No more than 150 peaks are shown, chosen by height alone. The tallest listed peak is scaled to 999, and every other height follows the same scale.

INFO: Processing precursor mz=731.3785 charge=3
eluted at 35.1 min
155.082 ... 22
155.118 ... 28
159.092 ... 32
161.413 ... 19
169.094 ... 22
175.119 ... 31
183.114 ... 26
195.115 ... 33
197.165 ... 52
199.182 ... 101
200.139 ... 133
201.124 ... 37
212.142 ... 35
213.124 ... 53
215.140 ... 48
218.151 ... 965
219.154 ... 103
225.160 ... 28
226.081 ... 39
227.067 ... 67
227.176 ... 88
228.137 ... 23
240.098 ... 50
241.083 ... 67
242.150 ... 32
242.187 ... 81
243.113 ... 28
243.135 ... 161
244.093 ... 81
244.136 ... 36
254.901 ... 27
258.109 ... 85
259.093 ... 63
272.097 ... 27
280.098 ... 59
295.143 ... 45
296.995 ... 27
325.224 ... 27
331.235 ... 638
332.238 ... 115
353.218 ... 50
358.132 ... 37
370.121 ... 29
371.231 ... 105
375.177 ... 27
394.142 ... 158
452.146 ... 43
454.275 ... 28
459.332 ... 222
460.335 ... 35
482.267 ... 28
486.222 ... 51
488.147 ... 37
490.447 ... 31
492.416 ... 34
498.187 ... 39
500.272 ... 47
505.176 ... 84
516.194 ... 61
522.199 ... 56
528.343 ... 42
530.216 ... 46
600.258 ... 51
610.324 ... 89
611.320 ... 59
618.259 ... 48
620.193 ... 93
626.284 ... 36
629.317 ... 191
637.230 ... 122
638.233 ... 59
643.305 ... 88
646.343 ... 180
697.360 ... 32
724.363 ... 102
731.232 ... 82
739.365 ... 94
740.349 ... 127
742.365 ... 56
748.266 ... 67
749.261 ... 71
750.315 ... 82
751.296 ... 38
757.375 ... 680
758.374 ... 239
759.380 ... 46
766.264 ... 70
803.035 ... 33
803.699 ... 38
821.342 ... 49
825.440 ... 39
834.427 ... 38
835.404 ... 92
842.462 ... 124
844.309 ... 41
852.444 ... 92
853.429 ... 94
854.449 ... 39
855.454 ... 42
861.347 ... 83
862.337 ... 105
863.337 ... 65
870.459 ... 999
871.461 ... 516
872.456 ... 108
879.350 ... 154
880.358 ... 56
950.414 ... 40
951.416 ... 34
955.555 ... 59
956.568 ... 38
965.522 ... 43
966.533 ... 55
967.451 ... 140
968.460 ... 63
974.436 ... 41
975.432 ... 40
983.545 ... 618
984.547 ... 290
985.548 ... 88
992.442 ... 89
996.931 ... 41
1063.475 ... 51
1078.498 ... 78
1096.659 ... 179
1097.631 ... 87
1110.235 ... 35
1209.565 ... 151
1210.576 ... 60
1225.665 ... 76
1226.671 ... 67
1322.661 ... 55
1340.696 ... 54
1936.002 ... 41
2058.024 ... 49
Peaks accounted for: 218.151: y_2, 331.235: y_3, 459.332: y_4, 610.324: y_5, 724.363: y_6, 967.451: y_8, 1322.661: y_11, 242.187: b_2, 371.231: b_3, 500.272: b_4, 629.317: b_5, 757.375: b_6, 870.459: b_7, 983.545: b_8, 1225.665: b_10, 1340.696: b_11, 200.139: y_2-H2O, 201.124: y_2-NH3, 835.404: y_7-NH3, 1078.498: y_9-H2O, 225.160: b_2-NH3, 353.218: b_3-H2O, 482.267: b_4-H2O, 739.365: b_6-H2O, 740.349: b_6-NH3, 852.444: b_7-H2O, 853.429: b_7-NH3, 965.522: b_8-H2O, 842.462: a_7, 199.182: internal II-CO, 215.140: internal LE-CO, 227.176: internal II, 240.098: internal EQ-H2O, 241.083: internal EE-H2O, 242.150: internal QI, 243.135: internal LE, 244.093: internal DQ, 258.109: internal EQ, 259.093: internal EE, 280.098: internal C(triox)K, 394.142: internal NC(triox)K, 486.222: internal LEDQ, 516.194: internal EEEQ, 522.199: internal QNC(triox)K, 219.154: y_2+i, 244.136: internal LE+i, 332.238: y_3+i, 460.335: y_4+i, 758.374: b_6+i, 759.380: b_6+2i, 871.461: b_7+i, 968.460: y_8+i, 984.547: b_8+i, 985.548: b_8+2i, 1226.671: b_10+i
Candidate: KLEEEQIILEDQNC(triox)KLAK
Reliability: 0.80
Alternative assignments: anything else, probability 0.20

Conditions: Source species: Homo sapiens. Proteins were proteolysed with trypsin. MS2 spectra: HCD, acquired on Orbitrap Fusion.